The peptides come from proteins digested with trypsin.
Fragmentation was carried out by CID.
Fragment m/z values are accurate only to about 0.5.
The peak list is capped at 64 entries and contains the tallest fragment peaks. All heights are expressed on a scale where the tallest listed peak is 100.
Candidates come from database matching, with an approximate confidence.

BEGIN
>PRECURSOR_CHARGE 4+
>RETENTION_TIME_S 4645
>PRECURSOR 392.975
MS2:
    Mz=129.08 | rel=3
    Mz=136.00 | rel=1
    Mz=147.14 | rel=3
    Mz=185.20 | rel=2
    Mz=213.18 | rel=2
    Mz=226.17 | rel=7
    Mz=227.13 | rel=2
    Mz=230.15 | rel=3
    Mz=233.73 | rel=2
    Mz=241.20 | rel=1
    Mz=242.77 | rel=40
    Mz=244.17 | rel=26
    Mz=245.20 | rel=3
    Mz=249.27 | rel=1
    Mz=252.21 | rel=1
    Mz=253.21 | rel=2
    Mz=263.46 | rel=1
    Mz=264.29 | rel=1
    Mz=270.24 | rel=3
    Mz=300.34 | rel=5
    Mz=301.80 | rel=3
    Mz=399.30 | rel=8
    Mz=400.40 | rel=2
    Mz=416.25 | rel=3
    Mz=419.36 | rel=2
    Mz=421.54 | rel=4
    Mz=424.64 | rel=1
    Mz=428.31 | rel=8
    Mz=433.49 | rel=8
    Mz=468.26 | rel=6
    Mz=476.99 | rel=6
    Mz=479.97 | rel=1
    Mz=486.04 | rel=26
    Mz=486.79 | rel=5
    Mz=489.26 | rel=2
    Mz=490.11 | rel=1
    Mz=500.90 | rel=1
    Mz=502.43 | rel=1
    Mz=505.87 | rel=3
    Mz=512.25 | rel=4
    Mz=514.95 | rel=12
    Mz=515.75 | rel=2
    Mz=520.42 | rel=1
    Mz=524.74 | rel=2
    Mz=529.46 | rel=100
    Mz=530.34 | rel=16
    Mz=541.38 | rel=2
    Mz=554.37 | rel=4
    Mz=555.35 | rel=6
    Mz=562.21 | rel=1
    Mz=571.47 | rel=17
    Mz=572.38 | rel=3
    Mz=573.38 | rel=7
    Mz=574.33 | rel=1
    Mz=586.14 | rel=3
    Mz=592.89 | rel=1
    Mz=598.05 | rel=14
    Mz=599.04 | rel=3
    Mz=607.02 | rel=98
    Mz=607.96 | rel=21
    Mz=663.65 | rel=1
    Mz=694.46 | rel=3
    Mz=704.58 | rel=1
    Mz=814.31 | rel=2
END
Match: LREISEHYLAIPK
Confidence: 99%
Other contenders: nothing close
Elemental formula: C72H117N19O20 | Cleavages seen: 10 of 12 | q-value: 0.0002 | Protein: Glutamine--fructose-6-phosphate aminotransferase [isomerizing] (glmS, A0A1Z3N4T2) | Residues: 574-586 | Order taken from the database: L1-R2, S5-E6
Marked peaks:
m/z 147.14: y(1)+ +K
m/z 244.17: y(2)+ +P
m/z 428.31: y(4)+ +AI
m/z 541.38: y(5)+ +L
m/z 421.54: y(7)++ +HY
m/z 529.46: y(9)++ +SE
m/z 270.24: b(2)+ +LR
m/z 399.30: b(3)+ +E
m/z 512.25: b(4)+ +I
m/z 433.49: b(7)++ +SEH
m/z 514.95: b(8)++ +Y
m/z 571.47: b(9)++ +L
m/z 607.02: b(10)++ +A
m/z 129.08: y(1)-H2O+
m/z 226.17: y(2)-H2O+
m/z 253.21: b(2)-NH3+
m/z 598.05: b(10)-H2O++
m/z 486.04: y(8)++ or y(12)+++
m/z 400.40: b(3)+ M+1